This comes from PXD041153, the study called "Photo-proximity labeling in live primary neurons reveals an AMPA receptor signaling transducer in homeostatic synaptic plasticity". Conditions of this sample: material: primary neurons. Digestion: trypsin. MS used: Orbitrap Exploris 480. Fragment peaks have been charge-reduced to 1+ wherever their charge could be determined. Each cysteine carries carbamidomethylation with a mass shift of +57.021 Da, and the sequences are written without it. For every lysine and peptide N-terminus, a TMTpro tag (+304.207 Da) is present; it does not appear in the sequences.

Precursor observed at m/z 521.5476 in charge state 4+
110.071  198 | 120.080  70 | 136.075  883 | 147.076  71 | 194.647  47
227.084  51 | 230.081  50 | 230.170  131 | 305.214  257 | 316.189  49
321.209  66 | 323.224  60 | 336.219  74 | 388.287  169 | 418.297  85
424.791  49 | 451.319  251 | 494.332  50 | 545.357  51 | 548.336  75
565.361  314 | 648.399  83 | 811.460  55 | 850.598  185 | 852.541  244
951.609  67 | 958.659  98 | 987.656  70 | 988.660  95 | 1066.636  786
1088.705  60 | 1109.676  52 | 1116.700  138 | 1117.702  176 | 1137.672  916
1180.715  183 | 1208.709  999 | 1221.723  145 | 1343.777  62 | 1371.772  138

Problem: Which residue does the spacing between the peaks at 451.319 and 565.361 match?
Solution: Observed 114.042, residue mass 114.043, matched to asparagine (N).

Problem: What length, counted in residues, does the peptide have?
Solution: The peptide is 10 residues long.

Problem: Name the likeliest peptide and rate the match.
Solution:
#1 KDVDAAYM(+15.99)NK (very strong, 99%)

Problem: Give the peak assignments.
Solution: 136.075 = imm(Y) | 305.214 = whole tag | 451.319 = y1 | 548.336 = y2-NH3 | 565.361 = y2 | 648.399 = y3-CH4SO | 811.460 = y4-CH4SO | 852.541 = b2 | 951.609 = b3 | 1066.636 = b4 | 1109.676 = a5 | 1137.672 = b5 | 1180.715 = a6 | 1208.709 = b6 | 1343.777 = a7 | 1371.772 = b7